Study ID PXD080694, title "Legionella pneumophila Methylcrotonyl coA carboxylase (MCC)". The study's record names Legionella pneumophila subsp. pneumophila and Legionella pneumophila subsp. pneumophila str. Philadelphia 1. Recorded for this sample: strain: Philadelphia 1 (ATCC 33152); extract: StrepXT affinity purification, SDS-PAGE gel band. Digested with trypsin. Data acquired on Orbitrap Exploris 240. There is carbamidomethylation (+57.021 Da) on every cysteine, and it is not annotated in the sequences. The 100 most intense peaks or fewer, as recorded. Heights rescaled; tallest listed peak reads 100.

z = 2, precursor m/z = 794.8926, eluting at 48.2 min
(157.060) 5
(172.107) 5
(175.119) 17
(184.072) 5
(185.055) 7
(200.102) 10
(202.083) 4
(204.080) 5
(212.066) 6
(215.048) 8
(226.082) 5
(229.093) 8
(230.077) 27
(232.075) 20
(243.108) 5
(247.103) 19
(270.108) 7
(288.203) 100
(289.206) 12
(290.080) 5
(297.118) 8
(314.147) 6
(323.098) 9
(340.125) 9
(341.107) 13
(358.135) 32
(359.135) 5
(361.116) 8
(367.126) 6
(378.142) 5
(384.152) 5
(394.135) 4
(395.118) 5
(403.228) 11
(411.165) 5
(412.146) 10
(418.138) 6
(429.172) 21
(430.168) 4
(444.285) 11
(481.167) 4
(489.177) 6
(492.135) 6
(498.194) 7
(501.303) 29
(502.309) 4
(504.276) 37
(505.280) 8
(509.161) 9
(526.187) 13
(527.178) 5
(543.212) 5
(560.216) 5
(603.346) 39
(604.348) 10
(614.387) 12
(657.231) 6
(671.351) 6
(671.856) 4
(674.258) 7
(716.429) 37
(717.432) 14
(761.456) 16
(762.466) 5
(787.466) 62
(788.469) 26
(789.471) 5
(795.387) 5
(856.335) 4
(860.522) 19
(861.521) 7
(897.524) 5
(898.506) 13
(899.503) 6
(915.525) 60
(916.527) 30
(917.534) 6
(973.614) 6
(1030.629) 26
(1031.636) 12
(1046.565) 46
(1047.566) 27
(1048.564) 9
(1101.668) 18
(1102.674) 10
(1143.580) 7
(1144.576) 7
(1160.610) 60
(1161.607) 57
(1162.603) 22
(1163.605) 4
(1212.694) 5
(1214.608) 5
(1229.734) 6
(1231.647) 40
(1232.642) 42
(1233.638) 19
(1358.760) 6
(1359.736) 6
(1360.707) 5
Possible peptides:
* NN[+0.9840]QANMQALVTDLR	moderate, 70%
* NNQ[+0.9840]ANMQALVTDLR	very low, 15%
* N[+0.9840]NQANMQALVTDLR	very low, 15%
The doubt is over which residue is modified.
From protein: Propionyl CoA carboxylase beta subunit (lpg1827, Q5ZUH1) | Residues: 17-30 | Measured neutral mass: 1587.771 Da
Fragment ions (best match): y1 at 175.119; y2 at 288.203; y3 at 403.228; y4 at 504.276; y5 at 603.346; y6 at 716.429; y7 at 787.466; y8 at 915.525; y9 at 1046.565; y10 at 1160.610; y11 at 1231.647; b2 at 230.077; b3 at 358.135; b4 at 429.172; b5 at 543.212; b6 at 674.258; y8-NH3 at 898.506; y10-NH3 at 1143.580; y11-NH3 at 1214.608; y12-H2O++ at 671.351; b2-H2O at 212.066; b3-H2O at 340.125; b3-NH3 at 341.107; b4-H2O at 411.165; b4-NH3 at 412.146; b5-NH3 at 526.187; b6-NH3 at 657.231; a2 at 202.083; int QA-CO at 172.107; int QA at 200.102; int QAN at 314.147; y2 M+1 at 289.206; b3 M+1 at 359.135; y4 M+1 at 505.280; y5 M+1 at 604.348; y12-H2O++ M+1 at 671.856; y6 M+1 at 717.432; y7 M+1 at 788.469; y7 M+2 at 789.471; y8-NH3 M+1 at 899.503; y8 M+1 at 916.527; y8 M+2 at 917.534; y9 M+1 at 1047.566; y9 M+2 at 1048.564; y10-NH3 M+1 at 1144.576; y10 M+1 at 1161.607; y10 M+2 at 1162.603; y10 M+3 at 1163.605; y11 M+1 at 1232.642; y11 M+2 at 1233.638